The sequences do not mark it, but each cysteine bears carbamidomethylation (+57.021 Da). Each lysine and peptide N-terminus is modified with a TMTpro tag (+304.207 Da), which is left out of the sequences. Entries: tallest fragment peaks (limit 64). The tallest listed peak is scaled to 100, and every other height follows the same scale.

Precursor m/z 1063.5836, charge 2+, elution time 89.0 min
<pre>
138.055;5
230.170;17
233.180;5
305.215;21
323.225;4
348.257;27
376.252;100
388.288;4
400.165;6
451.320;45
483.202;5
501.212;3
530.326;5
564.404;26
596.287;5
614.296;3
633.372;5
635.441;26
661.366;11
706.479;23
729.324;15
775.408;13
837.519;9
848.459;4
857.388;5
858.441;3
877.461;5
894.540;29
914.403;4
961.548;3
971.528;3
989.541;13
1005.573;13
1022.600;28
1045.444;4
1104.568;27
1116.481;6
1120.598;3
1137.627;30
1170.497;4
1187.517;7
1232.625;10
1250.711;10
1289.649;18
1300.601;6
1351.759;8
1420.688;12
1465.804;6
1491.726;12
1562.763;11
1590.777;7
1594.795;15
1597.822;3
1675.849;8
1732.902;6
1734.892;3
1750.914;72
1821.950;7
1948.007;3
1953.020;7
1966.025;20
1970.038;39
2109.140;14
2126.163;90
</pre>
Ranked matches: {"APGMNTIDQGMAALK": "99%"}
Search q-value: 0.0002 | Organism: Rattus norvegicus | Neutral mass: 2125.153 Da | Order not fixed by the main ion series: P2-G3
Assigned peaks:
451.32 y1
564.40 y2
635.44 y3
706.48 y4
837.52 y5
894.54 y6
1022.60 y7
1137.63 y8
1250.71 y9
1351.76 y10
1465.80 y11
1750.91 y14
376.25 b1
530.33 b3
661.37 b4
775.41 b5
989.54 b7
1104.57 b8
1232.63 b9
1289.65 b10
1420.69 b11
1491.73 b12
1562.76 b13
1675.85 b14
1005.57 y7-NH3
1120.60 y8-NH3
1732.90 y14-H2O
858.44 b6-H2O
971.53 b7-H2O
348.26 a1
633.37 a4
961.55 a7
2126.16 prec
400.17 int. PGMN
501.21 int. PGMNT
614.30 int. PGMNTI
305.22 whole tag

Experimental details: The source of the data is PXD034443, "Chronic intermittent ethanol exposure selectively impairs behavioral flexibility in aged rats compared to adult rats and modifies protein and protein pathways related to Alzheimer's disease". Organism(s): Rattus norvegicus. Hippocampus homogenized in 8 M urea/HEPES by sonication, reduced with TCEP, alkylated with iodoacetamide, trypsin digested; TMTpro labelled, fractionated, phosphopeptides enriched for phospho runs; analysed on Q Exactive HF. Recorded for this sample: material: hippocampus; time: young adult (8 weeks old at start); tmt mix: ethanol gavage and water gavage rats; fraction: 7. Digestion protease: trypsin. Instrument | Q Exactive HF.